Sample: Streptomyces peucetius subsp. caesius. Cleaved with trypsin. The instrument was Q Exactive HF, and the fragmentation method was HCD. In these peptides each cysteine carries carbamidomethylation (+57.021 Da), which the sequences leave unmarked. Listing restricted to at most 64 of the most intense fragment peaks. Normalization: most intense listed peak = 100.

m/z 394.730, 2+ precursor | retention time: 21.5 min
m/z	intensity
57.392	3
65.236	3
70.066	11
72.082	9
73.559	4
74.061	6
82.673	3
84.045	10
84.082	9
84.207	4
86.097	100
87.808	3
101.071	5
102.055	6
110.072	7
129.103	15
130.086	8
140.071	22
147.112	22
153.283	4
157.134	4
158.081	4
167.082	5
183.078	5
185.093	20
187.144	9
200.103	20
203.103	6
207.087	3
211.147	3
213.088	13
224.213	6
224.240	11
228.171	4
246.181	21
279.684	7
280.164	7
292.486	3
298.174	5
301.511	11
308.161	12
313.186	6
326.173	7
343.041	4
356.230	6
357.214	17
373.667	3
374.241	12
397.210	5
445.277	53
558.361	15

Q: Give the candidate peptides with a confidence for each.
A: ETIAQVK [very strong, 99%]

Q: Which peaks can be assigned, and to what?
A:
imm. V 72.082
imm. T 74.061
imm. E-H2O 84.045
imm. K-NH3 84.082
imm. L/I 86.097
imm. Q 101.071
a(1) 102.055
y(1)-H2O 129.103
y(1)-NH3 130.086
y(1) 147.112
internal AQ 200.103
a(2) 203.103
b(2)-H2O 213.088
y(2)-H2O 228.171
y(2) 246.181
y(5)^2+ 279.684
internal IAQ 313.186
b(3)-H2O 326.173
y(3)-H2O 356.230
y(3)-NH3 357.214
y(3) 374.241
b(4)-H2O 397.210
y(4) 445.277
y(5) 558.361

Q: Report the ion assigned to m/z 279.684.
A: m/z 279.684 corresponds to y(5)^2+, i.e. the last 5 residues (IAQVK), charge 2+.

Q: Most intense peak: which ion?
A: mz=86.097; ion=imm. L/I; description=the immonium ion of leucine or isoleucine